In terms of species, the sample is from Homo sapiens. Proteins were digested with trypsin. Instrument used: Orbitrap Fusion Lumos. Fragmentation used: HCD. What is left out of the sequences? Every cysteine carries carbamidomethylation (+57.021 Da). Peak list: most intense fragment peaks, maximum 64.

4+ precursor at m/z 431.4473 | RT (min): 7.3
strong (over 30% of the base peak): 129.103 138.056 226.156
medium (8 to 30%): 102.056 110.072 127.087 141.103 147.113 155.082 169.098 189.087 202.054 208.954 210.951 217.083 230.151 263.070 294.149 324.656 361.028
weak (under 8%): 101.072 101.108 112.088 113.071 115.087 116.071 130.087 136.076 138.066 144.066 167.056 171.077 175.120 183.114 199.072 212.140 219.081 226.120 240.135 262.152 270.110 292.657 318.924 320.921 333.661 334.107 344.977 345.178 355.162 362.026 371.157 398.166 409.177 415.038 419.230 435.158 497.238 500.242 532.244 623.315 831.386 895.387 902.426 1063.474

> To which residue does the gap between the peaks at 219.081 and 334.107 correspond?
The residue matching the gap of 115.026 is aspartate (D), residue mass 115.027.

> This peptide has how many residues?
16 residues in total.

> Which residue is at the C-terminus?
It is lysine (K).

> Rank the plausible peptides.
1. AM[+15.9949]DTPKPAGGDEKDM[+15.9949]K [very strong]

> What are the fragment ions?
101.11 = imm(K), 102.06 = imm(E), 129.10 = y1-H2O, 130.09 = y1-NH3, 147.11 = y1, 155.08 = b2-CH4SO, 219.08 = b2, 230.15 = y2-CH4SO, 270.11 = b3-CH4SO, 294.15 = y2, 324.66 = y5-H2O^2+, 333.66 = y5^2+, 334.11 = b3, 345.18 = y3-CH4SO, 355.16 = y10^3+, 371.16 = b4-CH4SO, 409.18 = y3, 435.16 = b4, 500.24 = y10-CH4SO^2+, 532.24 = y10^2+, 831.39 = y8-CH4SO, 895.39 = y8, 902.43 = y9-CH4SO, 1063.47 = y10

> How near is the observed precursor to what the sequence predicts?
Error in ppm: 0.0 (calculated m/z 431.4473).

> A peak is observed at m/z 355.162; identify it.
The ion observed at m/z 355.162 is y10^3+. It represents the last 10 residues (PAGGDEKDMK), charge 3+.

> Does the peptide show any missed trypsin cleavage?
After K13; 1 in total.